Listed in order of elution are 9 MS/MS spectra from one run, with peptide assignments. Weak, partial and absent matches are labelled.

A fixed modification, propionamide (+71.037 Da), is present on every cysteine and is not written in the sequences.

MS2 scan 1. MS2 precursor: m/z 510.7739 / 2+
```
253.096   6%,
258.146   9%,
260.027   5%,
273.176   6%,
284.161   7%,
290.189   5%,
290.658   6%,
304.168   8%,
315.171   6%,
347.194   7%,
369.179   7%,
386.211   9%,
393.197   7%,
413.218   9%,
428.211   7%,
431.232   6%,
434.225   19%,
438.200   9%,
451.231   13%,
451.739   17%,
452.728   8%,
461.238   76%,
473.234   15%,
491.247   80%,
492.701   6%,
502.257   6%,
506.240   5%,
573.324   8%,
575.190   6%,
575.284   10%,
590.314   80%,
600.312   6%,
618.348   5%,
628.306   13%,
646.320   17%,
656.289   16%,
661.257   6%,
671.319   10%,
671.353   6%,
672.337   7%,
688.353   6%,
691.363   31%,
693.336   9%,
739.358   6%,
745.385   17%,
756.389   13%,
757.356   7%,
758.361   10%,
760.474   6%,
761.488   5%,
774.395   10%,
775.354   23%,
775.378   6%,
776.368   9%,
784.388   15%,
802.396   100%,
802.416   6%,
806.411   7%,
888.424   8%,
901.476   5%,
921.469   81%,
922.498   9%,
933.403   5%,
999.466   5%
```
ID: VFT[-18.0106]TVGSAEK 90%
Calculated mass: 1019.5288 Da
Source protein: Fatty acid synthase (FASN, P49327)
Taxon: Homo sapiens
Measured neutral mass: 1019.533 Da
Fragment annotation:
```
253.096   6% (none),
258.146   9% (y_2-H2O),
260.027   5% (none),
273.176   6% (none),
284.161   7% (internal T[-18.0106]TV),
290.189   5% (none),
290.658   6% (none),
304.168   8% (none),
315.171   6% (none),
347.194   7% (y_3),
369.179   7% (none),
386.211   9% (none),
393.197   7% (none),
413.218   9% (b_4-H2O),
428.211   7% (none),
431.232   6% (b_4),
434.225   19% (y_4),
438.200   9% (none),
451.231   13% (none),
451.739   17% (none),
452.728   8% (y_9-NH3 2+),
461.238   76% (y_9 2+),
473.234   15% (y_5-H2O),
491.247   80% (y_5),
492.701   6% (none),
502.257   6% (prec-NH3 2+),
506.240   5% (none),
573.324   8% (none),
575.190   6% (none),
575.284   10% (none),
590.314   80% (y_6),
600.312   6% (none),
618.348   5% (none),
628.306   13% (none),
646.320   17% (none),
656.289   16% (none),
661.257   6% (none),
671.319   10% (none),
671.353   6% (none),
672.337   7% (none),
688.353   6% (none),
691.363   31% (y_7),
693.336   9% (none),
739.358   6% (none),
745.385   17% (b_8),
756.389   13% (y_8-H2O),
757.356   7% (none),
758.361   10% (none),
760.474   6% (none),
761.488   5% (none),
774.395   10% (y_8),
775.354   23% (none),
775.378   6% (none),
776.368   9% (none),
784.388   15% (none),
802.396   100% (none),
802.416   6% (none),
806.411   7% (none),
888.424   8% (none),
901.476   5% (none),
921.469   81% (y_9),
922.498   9% (none),
933.403   5% (none),
999.466   5% (none)
```

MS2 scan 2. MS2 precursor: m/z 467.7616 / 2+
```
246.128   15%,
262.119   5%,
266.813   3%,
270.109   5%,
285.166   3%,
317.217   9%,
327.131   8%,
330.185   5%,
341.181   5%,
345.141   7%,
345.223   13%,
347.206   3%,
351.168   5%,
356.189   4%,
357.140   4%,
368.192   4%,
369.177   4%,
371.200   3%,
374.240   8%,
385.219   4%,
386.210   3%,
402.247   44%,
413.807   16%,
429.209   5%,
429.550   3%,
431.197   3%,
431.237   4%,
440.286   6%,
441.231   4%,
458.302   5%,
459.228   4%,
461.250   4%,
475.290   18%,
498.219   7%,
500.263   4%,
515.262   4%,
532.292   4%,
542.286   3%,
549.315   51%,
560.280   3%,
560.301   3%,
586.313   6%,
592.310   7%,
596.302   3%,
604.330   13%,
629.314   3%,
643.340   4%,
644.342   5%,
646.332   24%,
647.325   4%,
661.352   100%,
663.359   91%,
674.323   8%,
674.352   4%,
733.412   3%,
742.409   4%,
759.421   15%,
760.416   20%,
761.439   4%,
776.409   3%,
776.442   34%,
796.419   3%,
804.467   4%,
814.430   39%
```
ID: GTLNFGGIR 99%
Calculated mass: 933.5032 Da
Source protein: V-type proton ATPase 116 kDa subunit a 1 (ATP6V0A1, Q93050)
Taxon: Homo sapiens
Measured neutral mass: 933.509 Da
Termini: one end was not made by the enzyme
Fragment annotation:
```
246.128   15% (none),
262.119   5% (internal NF),
266.813   3% (none),
270.109   5% (none),
285.166   3% (none),
317.217   9% (none),
327.131   8% (none),
330.185   5% (none),
341.181   5% (none),
345.141   7% (none),
345.223   13% (y_3),
347.206   3% (none),
351.168   5% (none),
356.189   4% (none),
357.140   4% (none),
368.192   4% (b_4-H2O),
369.177   4% (b_4-NH3),
371.200   3% (none),
374.240   8% (none),
385.219   4% (y_4-NH3),
386.210   3% (none),
402.247   44% (y_4),
413.807   16% (none),
429.209   5% (none),
429.550   3% (none),
431.197   3% (none),
431.237   4% (none),
440.286   6% (none),
441.231   4% (none),
458.302   5% (none),
459.228   4% (none),
461.250   4% (none),
475.290   18% (none),
498.219   7% (none),
500.263   4% (none),
515.262   4% (b_5-H2O),
532.292   4% (y_5-NH3),
542.286   3% (none),
549.315   51% (y_5),
560.280   3% (none),
560.301   3% (none),
586.313   6% (none),
592.310   7% (none),
596.302   3% (none),
604.330   13% (none),
629.314   3% (none),
643.340   4% (none),
644.342   5% (none),
646.332   24% (y_6-NH3),
647.325   4% (none),
661.352   100% (none),
663.359   91% (y_6),
674.323   8% (none),
674.352   4% (none),
733.412   3% (none),
742.409   4% (none),
759.421   15% (y_7-NH3),
760.416   20% (none),
761.439   4% (none),
776.409   3% (none),
776.442   34% (y_7),
796.419   3% (none),
804.467   4% (none),
814.430   39% (none)
```

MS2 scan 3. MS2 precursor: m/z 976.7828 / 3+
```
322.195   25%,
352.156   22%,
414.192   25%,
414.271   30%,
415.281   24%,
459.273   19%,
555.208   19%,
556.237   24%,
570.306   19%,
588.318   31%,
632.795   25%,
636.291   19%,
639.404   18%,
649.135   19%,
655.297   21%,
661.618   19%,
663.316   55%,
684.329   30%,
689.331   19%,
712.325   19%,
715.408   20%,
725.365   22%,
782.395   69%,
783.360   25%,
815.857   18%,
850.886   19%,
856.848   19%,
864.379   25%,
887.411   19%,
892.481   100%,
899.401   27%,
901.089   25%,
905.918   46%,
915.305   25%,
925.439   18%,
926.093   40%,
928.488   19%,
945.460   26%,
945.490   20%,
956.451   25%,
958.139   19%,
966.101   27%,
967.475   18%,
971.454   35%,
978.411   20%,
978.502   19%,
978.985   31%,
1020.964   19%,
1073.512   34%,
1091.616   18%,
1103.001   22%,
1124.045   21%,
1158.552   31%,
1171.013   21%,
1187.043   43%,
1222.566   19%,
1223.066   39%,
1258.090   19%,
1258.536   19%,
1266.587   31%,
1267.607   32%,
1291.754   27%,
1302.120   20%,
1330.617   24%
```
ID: GPN[+0.9840]GASAGVAAQHSQCFAAWYGHCPGLK 45%; else something unlisted 55%
Measured neutral mass: 2927.327 Da
Fragment annotation:
```
322.195   25% (none),
352.156   22% (none),
414.192   25% (none),
414.271   30% (y_4),
415.281   24% (none),
459.273   19% (none),
555.208   19% (none),
556.237   24% (b_7),
570.306   19% (none),
588.318   31% (y_5),
632.795   25% (none),
636.291   19% (none),
639.404   18% (none),
649.135   19% (none),
655.297   21% (none),
661.618   19% (none),
663.316   55% (none),
684.329   30% (a_9),
689.331   19% (none),
712.325   19% (b_9),
715.408   20% (none),
725.365   22% (y_6),
782.395   69% (y_7),
783.360   25% (b_10),
815.857   18% (none),
850.886   19% (none),
856.848   19% (none),
864.379   25% (none),
887.411   19% (none),
892.481   100% (none),
899.401   27% (b_19 2+),
901.089   25% (none),
905.918   46% (none),
915.305   25% (none),
925.439   18% (none),
926.093   40% (none),
928.488   19% (none),
945.460   26% (y_8),
945.490   20% (none),
956.451   25% (none),
958.139   19% (none),
966.101   27% (none),
967.475   18% (none),
971.454   35% (none),
978.411   20% (none),
978.502   19% (none),
978.985   31% (none),
1020.964   19% (none),
1073.512   34% (none),
1091.616   18% (none),
1103.001   22% (none),
1124.045   21% (none),
1158.552   31% (y_20 2+),
1171.013   21% (b_23 2+),
1187.043   43% (y_21 2+),
1222.566   19% (y_22 2+),
1223.066   39% (y_22 2+ isotope),
1258.090   19% (none),
1258.536   19% (none),
1266.587   31% (none),
1267.607   32% (none),
1291.754   27% (none),
1302.120   20% (none),
1330.617   24% (none)
```

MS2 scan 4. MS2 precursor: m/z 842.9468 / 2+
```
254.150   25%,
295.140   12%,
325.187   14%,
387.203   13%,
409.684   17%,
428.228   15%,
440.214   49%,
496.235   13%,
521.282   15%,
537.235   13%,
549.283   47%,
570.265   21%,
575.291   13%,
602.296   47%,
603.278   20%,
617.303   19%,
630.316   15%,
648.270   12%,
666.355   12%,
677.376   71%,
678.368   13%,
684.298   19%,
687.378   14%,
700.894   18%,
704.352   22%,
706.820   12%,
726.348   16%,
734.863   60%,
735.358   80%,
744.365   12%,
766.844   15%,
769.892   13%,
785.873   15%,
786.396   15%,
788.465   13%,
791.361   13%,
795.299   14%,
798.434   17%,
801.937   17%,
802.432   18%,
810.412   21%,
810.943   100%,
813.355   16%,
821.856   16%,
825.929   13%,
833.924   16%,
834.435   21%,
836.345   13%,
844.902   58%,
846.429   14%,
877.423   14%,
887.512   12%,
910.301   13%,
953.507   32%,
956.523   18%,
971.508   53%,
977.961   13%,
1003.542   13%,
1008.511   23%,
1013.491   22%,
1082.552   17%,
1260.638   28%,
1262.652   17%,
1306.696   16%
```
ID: PSGHGLKPLDIEFM[+15.9949]K 65%; else something unlisted 35%
Measured neutral mass: 1683.879 Da
Fragment annotation:
```
254.150   25% (none),
295.140   12% (none),
325.187   14% (none),
387.203   13% (none),
409.684   17% (none),
428.228   15% (none),
440.214   49% (none),
496.235   13% (none),
521.282   15% (a_6),
537.235   13% (none),
549.283   47% (b_6),
570.265   21% (y_4),
575.291   13% (none),
602.296   47% (none),
603.278   20% (none),
617.303   19% (none),
630.316   15% (none),
648.270   12% (none),
666.355   12% (none),
677.376   71% (b_7),
678.368   13% (none),
684.298   19% (none),
687.378   14% (none),
700.894   18% (none),
704.352   22% (none),
706.820   12% (none),
726.348   16% (none),
734.863   60% (none),
735.358   80% (none),
744.365   12% (none),
766.844   15% (none),
769.892   13% (b_14 2+),
785.873   15% (none),
786.396   15% (none),
788.465   13% (none),
791.361   13% (none),
795.299   14% (none),
798.434   17% (none),
801.937   17% (none),
802.432   18% (none),
810.412   21% (none),
810.943   100% (prec-CH4SO 2+),
813.355   16% (none),
821.856   16% (none),
825.929   13% (none),
833.924   16% (none),
834.435   21% (prec-NH3 2+),
836.345   13% (none),
844.902   58% (none),
846.429   14% (none),
877.423   14% (none),
887.512   12% (b_9),
910.301   13% (none),
953.507   32% (none),
956.523   18% (none),
971.508   53% (none),
977.961   13% (none),
1003.542   13% (none),
1008.511   23% (y_8),
1013.491   22% (none),
1082.552   17% (none),
1260.638   28% (none),
1262.652   17% (none),
1306.696   16% (none)
```

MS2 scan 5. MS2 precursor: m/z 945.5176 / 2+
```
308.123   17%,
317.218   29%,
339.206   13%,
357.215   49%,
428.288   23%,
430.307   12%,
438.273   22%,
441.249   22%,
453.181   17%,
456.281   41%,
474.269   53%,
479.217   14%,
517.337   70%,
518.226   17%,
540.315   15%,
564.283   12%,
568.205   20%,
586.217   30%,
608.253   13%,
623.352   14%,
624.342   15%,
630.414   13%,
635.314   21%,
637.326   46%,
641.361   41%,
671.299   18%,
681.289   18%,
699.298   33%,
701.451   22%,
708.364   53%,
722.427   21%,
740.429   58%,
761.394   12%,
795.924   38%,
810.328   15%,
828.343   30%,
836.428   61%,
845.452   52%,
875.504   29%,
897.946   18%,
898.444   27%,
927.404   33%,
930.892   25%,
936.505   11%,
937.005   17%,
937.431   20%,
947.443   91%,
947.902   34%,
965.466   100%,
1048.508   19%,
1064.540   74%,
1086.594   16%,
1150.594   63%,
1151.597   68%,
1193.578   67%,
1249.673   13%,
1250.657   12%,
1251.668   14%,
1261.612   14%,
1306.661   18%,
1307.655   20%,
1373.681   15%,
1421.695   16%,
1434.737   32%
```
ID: TVVGVGQVGM[+15.9949]ACAISILGK 99%
Calculated mass: 1889.0114 Da
Source protein: L-lactate dehydrogenase B chain (LDHB, P07195)
Taxon: Homo sapiens
Measured neutral mass: 1889.021 Da
Termini: one end was not made by the enzyme
Fragment annotation:
```
308.123   17% (none),
317.218   29% (y_3),
339.206   13% (b_4-H2O),
357.215   49% (b_4),
428.288   23% (a_5),
430.307   12% (y_4),
438.273   22% (b_5-H2O),
441.249   22% (none),
453.181   17% (none),
456.281   41% (b_5),
474.269   53% (none),
479.217   14% (none),
517.337   70% (y_5),
518.226   17% (none),
540.315   15% (none),
564.283   12% (none),
568.205   20% (none),
586.217   30% (none),
608.253   13% (none),
623.352   14% (b_7-H2O),
624.342   15% (b_7-NH3),
630.414   13% (y_6),
635.314   21% (none),
637.326   46% (none),
641.361   41% (b_7),
671.299   18% (none),
681.289   18% (none),
699.298   33% (none),
701.451   22% (y_7),
708.364   53% (none),
722.427   21% (b_8-H2O),
740.429   58% (b_8),
761.394   12% (none),
795.924   38% (y_16 2+),
810.328   15% (none),
828.343   30% (none),
836.428   61% (none),
845.452   52% (y_17 2+),
875.504   29% (y_8),
897.946   18% (none),
898.444   27% (none),
927.404   33% (none),
930.892   25% (none),
936.505   11% (prec-H2O 2+),
937.005   17% (prec-NH3 2+),
937.431   20% (none),
947.443   91% (none),
947.902   34% (none),
965.466   100% (none),
1048.508   19% (none),
1064.540   74% (none),
1086.594   16% (y_11-CH4SO),
1150.594   63% (y_11),
1151.597   68% (y_11 isotope),
1193.578   67% (none),
1249.673   13% (y_12),
1250.657   12% (none),
1251.668   14% (none),
1261.612   14% (none),
1306.661   18% (none),
1307.655   20% (none),
1373.681   15% (b_14),
1421.695   16% (none),
1434.737   32% (y_14)
```

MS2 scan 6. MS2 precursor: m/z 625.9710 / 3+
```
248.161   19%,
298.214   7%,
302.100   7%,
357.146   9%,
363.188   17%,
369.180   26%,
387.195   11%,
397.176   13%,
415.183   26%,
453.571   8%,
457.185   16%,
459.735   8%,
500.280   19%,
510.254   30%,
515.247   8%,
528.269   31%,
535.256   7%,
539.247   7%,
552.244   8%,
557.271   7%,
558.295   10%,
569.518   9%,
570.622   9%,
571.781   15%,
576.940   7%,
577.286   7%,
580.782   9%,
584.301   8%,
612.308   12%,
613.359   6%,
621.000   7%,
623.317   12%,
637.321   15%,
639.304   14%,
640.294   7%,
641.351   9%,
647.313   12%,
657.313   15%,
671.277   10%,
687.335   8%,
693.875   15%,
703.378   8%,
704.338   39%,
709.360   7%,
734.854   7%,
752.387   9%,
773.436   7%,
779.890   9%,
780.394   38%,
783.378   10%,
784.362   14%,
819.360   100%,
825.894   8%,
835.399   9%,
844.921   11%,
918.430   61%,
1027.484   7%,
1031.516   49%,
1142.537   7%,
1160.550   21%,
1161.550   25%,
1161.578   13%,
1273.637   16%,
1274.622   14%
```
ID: STEGDILELVDGHFDTK 99%
Calculated mass: 1874.8898 Da
Source protein: Enolase-phosphatase E1 (ENOPH1, Q9UHY7)
Taxon: Homo sapiens
Measured neutral mass: 1874.891 Da
Termini: one end was not made by the enzyme
Fragment annotation:
```
248.161   19% (y_2),
298.214   7% (none),
302.100   7% (internal EGD),
357.146   9% (b_4-H2O),
363.188   17% (y_3),
369.180   26% (none),
387.195   11% (none),
397.176   13% (none),
415.183   26% (internal EGDI),
453.571   8% (none),
457.185   16% (internal DGHF),
459.735   8% (none),
500.280   19% (none),
510.254   30% (y_4),
515.247   8% (none),
528.269   31% (none),
535.256   7% (none),
539.247   7% (none),
552.244   8% (none),
557.271   7% (none),
558.295   10% (none),
569.518   9% (none),
570.622   9% (none),
571.781   15% (y_10-H2O 2+),
576.940   7% (none),
577.286   7% (none),
580.782   9% (y_10 2+),
584.301   8% (none),
612.308   12% (none),
613.359   6% (none),
621.000   7% (none),
623.317   12% (none),
637.321   15% (y_11 2+),
639.304   14% (none),
640.294   7% (none),
641.351   9% (none),
647.313   12% (y_5),
657.313   15% (none),
671.277   10% (none),
687.335   8% (none),
693.875   15% (y_12 2+),
703.378   8% (none),
704.338   39% (y_6),
709.360   7% (none),
734.854   7% (none),
752.387   9% (none),
773.436   7% (none),
779.890   9% (y_14 2+),
780.394   38% (none),
783.378   10% (none),
784.362   14% (none),
819.360   100% (y_7),
825.894   8% (none),
835.399   9% (y_15-H2O 2+),
844.921   11% (none),
918.430   61% (y_8),
1027.484   7% (none),
1031.516   49% (y_9),
1142.537   7% (y_10-H2O),
1160.550   21% (y_10),
1161.550   25% (y_10 isotope),
1161.578   13% (none),
1273.637   16% (y_11),
1274.622   14% (none)
```

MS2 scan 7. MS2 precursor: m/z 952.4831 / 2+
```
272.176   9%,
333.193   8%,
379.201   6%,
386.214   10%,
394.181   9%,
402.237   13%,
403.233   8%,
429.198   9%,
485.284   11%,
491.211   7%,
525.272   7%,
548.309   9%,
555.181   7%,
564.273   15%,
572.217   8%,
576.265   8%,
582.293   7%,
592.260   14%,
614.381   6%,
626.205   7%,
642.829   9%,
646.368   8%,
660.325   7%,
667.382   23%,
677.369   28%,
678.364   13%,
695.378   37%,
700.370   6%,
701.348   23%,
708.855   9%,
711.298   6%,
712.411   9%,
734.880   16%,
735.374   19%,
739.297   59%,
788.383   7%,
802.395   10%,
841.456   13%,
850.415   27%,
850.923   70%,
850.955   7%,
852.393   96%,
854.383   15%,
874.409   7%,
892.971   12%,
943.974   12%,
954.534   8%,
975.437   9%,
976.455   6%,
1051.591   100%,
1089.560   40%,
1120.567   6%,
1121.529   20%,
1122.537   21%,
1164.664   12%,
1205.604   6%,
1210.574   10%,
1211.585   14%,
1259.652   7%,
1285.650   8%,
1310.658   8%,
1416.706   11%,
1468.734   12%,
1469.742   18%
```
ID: IADEYM[+15.9949]IPIENLVNPR at M+1 99%
Calculated mass: 1901.9557 Da
Source protein: Low-density lipoprotein receptor-related protein 1B (LRP1B, Q9NZR2)
Taxon: Homo sapiens
Measured neutral mass: 1902.952 Da (M+1 peak)
Fragment annotation:
```
272.176   9% (y_2),
333.193   8% (none),
379.201   6% (none),
386.214   10% (y_3),
394.181   9% (none),
402.237   13% (none),
403.233   8% (none),
429.198   9% (b_4),
485.284   11% (y_4),
491.211   7% (none),
525.272   7% (none),
548.309   9% (none),
555.181   7% (none),
564.273   15% (none),
572.217   8% (none),
576.265   8% (none),
582.293   7% (none),
592.260   14% (b_5),
614.381   6% (none),
626.205   7% (none),
642.829   9% (none),
646.368   8% (none),
660.325   7% (none),
667.382   23% (none),
677.369   28% (none),
678.364   13% (none),
695.378   37% (y_6-NH3),
700.370   6% (none),
701.348   23% (none),
708.855   9% (none),
711.298   6% (a_6),
712.411   9% (y_6),
734.880   16% (none),
735.374   19% (none),
739.297   59% (b_6),
788.383   7% (b_7-CH4SO),
802.395   10% (y_13 2+),
841.456   13% (y_7),
850.415   27% (none),
850.923   70% (y_14-H2O 2+),
850.955   7% (none),
852.393   96% (b_7),
854.383   15% (none),
874.409   7% (none),
892.971   12% (none),
943.974   12% (none),
954.534   8% (y_8),
975.437   9% (none),
976.455   6% (none),
1051.591   100% (y_9),
1089.560   40% (none),
1120.567   6% (none),
1121.529   20% (none),
1122.537   21% (none),
1164.664   12% (y_10),
1205.604   6% (none),
1210.574   10% (none),
1211.585   14% (none),
1259.652   7% (none),
1285.650   8% (none),
1310.658   8% (none),
1416.706   11% (none),
1468.734   12% (none),
1469.742   18% (none)
```

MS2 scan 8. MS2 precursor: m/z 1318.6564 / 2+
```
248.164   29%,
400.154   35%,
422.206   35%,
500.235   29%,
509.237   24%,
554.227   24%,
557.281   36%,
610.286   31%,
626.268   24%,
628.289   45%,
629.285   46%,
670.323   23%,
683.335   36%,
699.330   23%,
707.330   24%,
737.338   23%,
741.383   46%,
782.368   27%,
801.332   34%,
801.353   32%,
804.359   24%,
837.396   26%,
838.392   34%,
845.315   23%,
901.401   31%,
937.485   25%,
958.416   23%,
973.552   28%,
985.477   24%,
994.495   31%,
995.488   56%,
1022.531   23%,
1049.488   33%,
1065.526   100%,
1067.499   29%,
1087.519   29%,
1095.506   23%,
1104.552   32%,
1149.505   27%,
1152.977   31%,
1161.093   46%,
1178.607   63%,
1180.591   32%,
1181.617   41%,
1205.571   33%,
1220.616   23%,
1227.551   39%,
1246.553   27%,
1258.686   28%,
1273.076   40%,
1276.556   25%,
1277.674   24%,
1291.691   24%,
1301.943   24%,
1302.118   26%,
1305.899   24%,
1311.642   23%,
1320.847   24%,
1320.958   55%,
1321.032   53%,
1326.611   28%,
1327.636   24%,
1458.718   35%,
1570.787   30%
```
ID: AQDIEAGDGTTSVVIIAGSLLDSCTK at M+1 85%; else something unlisted 15%
Calculated mass: 2634.3058 Da
Source protein: T-complex protein 1 subunit delta (CCT4, P50991)
Taxon: Homo sapiens
Measured neutral mass: 2635.298 Da (M+1 peak)
Fragment annotation:
```
248.164   29% (y_2),
400.154   35% (none),
422.206   35% (y_3),
500.235   29% (none),
509.237   24% (y_4),
554.227   24% (none),
557.281   36% (none),
610.286   31% (b_6-H2O),
626.268   24% (none),
628.289   45% (b_6),
629.285   46% (none),
670.323   23% (none),
683.335   36% (none),
699.330   23% (none),
707.330   24% (none),
737.338   23% (y_6),
741.383   46% (none),
782.368   27% (none),
801.332   34% (none),
801.353   32% (none),
804.359   24% (none),
837.396   26% (none),
838.392   34% (none),
845.315   23% (none),
901.401   31% (none),
937.485   25% (none),
958.416   23% (b_10),
973.552   28% (none),
985.477   24% (none),
994.495   31% (y_9),
995.488   56% (none),
1022.531   23% (none),
1049.488   33% (none),
1065.526   100% (y_10),
1067.499   29% (none),
1087.519   29% (none),
1095.506   23% (none),
1104.552   32% (y_22 2+),
1149.505   27% (none),
1152.977   31% (none),
1161.093   46% (y_23 2+),
1178.607   63% (y_11),
1180.591   32% (none),
1181.617   41% (none),
1205.571   33% (none),
1220.616   23% (none),
1227.551   39% (b_13-H2O),
1246.553   27% (none),
1258.686   28% (none),
1273.076   40% (none),
1276.556   25% (none),
1277.674   24% (none),
1291.691   24% (y_12),
1301.943   24% (none),
1302.118   26% (none),
1305.899   24% (none),
1311.642   23% (none),
1320.847   24% (none),
1320.958   55% (none),
1321.032   53% (none),
1326.611   28% (b_14-H2O),
1327.636   24% (none),
1458.718   35% (none),
1570.787   30% (b_16)
```

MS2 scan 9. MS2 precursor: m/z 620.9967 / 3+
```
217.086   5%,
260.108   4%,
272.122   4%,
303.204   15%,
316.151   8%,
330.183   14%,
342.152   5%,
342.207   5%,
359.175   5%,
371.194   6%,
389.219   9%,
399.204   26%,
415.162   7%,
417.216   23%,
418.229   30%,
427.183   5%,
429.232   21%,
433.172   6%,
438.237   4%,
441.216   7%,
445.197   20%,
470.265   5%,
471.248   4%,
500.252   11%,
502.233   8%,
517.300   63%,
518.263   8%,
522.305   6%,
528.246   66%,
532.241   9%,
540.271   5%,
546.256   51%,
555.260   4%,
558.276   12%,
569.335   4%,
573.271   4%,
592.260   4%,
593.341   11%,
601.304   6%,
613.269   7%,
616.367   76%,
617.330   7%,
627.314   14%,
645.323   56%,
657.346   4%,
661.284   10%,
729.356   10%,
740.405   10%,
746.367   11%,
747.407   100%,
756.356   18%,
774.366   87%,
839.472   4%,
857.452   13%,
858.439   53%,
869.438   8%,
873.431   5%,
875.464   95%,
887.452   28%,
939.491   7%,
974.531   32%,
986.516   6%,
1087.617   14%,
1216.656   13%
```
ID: IVEVFGTEVLLENGDIN 90%
Calculated mass: 1859.9517 Da
Source protein: Dephospho-CoA kinase domain-containing protein (DCAKD, Q8WVC6)
Taxon: Homo sapiens
Measured neutral mass: 1859.968 Da
Termini: one end was not made by the enzyme
Fragment annotation:
```
217.086   5% (none),
260.108   4% (none),
272.122   4% (none),
303.204   15% (none),
316.151   8% (none),
330.183   14% (none),
342.152   5% (none),
342.207   5% (b_3),
359.175   5% (none),
371.194   6% (none),
389.219   9% (none),
399.204   26% (none),
415.162   7% (none),
417.216   23% (none),
418.229   30% (none),
427.183   5% (none),
429.232   21% (none),
433.172   6% (none),
438.237   4% (none),
441.216   7% (none),
445.197   20% (none),
470.265   5% (internal LLEN),
471.248   4% (none),
500.252   11% (none),
502.233   8% (none),
517.300   63% (none),
518.263   8% (none),
522.305   6% (none),
528.246   66% (none),
532.241   9% (y_5),
540.271   5% (none),
546.256   51% (none),
555.260   4% (none),
558.276   12% (none),
569.335   4% (none),
573.271   4% (none),
592.260   4% (none),
593.341   11% (none),
601.304   6% (none),
613.269   7% (none),
616.367   76% (none),
617.330   7% (none),
627.314   14% (none),
645.323   56% (none),
657.346   4% (none),
661.284   10% (y_6),
729.356   10% (none),
740.405   10% (none),
746.367   11% (none),
747.407   100% (none),
756.356   18% (y_7-H2O),
774.366   87% (y_7),
839.472   4% (none),
857.452   13% (b_8-H2O),
858.439   53% (none),
869.438   8% (y_8-H2O),
873.431   5% (none),
875.464   95% (b_8),
887.452   28% (y_8),
939.491   7% (none),
974.531   32% (b_9),
986.516   6% (y_9),
1087.617   14% (b_10),
1216.656   13% (none)
```

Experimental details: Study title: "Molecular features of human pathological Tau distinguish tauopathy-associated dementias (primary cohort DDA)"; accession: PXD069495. Source organism: Homo sapiens. Recorded for this sample: material: cerebral cortex; clinical group: chronic traumatic encephalopathy; extract: sarkosyl-insoluble fraction. Protein cleavage by trypsin. For these measurements the instrument was timsTOF Pro.